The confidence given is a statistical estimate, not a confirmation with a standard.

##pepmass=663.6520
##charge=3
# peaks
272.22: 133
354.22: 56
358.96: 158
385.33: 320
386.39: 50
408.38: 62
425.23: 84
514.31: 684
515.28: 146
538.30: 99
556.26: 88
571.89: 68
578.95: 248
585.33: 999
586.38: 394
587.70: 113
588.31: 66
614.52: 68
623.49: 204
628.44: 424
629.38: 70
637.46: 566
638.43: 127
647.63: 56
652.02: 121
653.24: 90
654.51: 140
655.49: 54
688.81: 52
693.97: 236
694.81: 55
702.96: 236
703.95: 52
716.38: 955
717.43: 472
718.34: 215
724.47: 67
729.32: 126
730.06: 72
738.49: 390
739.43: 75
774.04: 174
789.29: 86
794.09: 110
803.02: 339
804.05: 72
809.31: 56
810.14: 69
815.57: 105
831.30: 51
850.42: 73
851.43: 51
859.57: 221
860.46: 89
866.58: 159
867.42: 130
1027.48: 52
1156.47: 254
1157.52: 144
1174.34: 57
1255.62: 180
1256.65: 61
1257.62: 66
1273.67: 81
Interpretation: EQNAIDKMDEVMAEIPR [about even]; else EQNALDKMDEVMAEIPR [about even]
Mass alone cannot separate the I and L versions.
Assigned peaks for the leading candidate: 585.33 y(5), 716.38 y(6), 514.31 y(4), 637.46 b(11)^2, 628.44 b(11)-18^2, 586.38 y(5) isotope, 738.49 b(13)^2, 803.02 b(14)^2, 385.33 y(3), 1156.47 b(10)-18, 578.95 b(10)-18^2, 702.96 b(12)^2, 693.97 b(12)-18^2, 859.57 b(15)^2, 1255.62 b(11)-18, 774.04 y(13)^2, 866.58 y(15)^2, 358.96 y(6)^2, 515.28 y(4) isotope, 1157.52 b(10)-18 isotope, 272.22 y(2), 729.32 b(13)-18^2, 587.70 b(10)^2, 794.09 b(14)-18^2, 815.57 y(7), 538.30 b(5)-18, 556.26 b(5), 425.23 b(4)-18, 1273.67 b(11), 850.42 b(15)-18^2, 408.38 y(7)^2, 1256.65 b(11)-18 isotope, 809.31 y(14)^2, 354.22 b(3)-18, 1027.48 b(9)-18, 386.39 y(3) isotope

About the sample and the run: Species in the dataset: Bathymodiolus thermophilus and Bathymodiolus azoricus. The sample: material: gill tissue. The enzyme used for digestion was trypsin. Fragment tolerance: 0.5 m/z.